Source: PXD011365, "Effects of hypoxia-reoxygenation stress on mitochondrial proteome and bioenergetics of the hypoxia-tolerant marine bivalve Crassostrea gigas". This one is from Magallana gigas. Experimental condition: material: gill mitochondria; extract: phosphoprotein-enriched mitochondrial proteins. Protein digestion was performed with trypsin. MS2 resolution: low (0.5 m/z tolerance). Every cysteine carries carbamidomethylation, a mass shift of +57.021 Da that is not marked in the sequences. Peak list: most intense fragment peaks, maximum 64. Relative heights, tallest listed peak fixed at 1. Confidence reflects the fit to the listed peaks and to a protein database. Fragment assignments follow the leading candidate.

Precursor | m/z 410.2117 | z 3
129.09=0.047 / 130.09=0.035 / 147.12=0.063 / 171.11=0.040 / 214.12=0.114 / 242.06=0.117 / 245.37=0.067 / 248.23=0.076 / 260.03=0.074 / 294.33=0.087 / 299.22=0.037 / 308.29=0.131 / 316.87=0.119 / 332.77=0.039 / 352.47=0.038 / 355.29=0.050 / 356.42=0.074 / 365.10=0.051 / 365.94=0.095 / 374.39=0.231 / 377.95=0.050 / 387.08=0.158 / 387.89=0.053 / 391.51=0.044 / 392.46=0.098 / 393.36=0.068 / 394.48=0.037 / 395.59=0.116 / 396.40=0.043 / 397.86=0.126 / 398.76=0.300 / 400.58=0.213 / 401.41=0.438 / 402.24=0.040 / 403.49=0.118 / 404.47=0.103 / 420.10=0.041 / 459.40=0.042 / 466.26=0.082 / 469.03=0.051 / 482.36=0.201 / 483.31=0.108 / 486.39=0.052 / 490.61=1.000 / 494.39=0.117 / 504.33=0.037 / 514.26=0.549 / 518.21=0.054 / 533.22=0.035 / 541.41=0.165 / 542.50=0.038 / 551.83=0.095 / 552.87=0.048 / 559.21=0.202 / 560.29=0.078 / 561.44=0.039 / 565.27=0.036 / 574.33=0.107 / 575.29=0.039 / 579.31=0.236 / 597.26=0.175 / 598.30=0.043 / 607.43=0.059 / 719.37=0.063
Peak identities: 147.12 (y1), 482.36 (y4), 597.26 (y5), 299.22 (y5^2+), 541.41 (y9^2+), 518.21 (b4), 316.87 (b5^2+), 374.39 (b6^2+), 598.30 (y5 13C)
Top hit: FKELNDAYTK
Match confidence: 0.99
Could also be: none close
PTMs: none; Formula: C56H85N13O18; Calculated mass: 1227.6136 Da; Share of listed intensity explained: 15%; Cleavages seen: 5 of 9; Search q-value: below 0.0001; Order not shown by the fragments: K2-L4, A7-T9